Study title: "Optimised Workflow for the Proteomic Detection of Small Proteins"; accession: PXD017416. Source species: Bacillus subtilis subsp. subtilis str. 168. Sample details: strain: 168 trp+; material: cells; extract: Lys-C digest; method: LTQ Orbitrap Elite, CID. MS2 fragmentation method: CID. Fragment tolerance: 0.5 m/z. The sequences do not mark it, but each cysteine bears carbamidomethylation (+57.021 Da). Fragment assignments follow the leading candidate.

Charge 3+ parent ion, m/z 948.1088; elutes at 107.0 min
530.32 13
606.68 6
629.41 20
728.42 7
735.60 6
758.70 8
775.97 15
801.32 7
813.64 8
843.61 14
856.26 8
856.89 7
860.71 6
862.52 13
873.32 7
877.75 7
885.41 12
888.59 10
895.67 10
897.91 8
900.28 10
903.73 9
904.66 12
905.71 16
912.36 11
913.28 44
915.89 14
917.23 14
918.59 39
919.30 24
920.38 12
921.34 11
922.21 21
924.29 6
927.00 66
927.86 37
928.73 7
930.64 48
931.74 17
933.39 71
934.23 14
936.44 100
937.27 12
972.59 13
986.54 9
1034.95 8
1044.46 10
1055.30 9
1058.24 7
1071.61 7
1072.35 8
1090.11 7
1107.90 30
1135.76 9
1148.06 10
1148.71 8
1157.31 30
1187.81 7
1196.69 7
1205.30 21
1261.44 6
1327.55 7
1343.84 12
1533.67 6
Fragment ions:
mz,ion
530.32,y5
629.41,y6
728.42,y7
843.61,y8
903.73,y16-H2O^2+
912.36,y16^2+
927.00,b15-H2O^2+
972.59,y9
1055.30,y18^2+
1058.24,b17^2+
1107.90,b18^2+
1135.76,y10
1148.06,y20^2+ or b19-H2O^2+
1157.31,b19^2+
1205.30,y21^2+ or b20-H2O^2+
Possible sequences:
1. (carb)-NYINGEWVESKTDQYEDVVNPATK (75%)
2. other (25%)
Precursor neutral mass: 2841.305 Da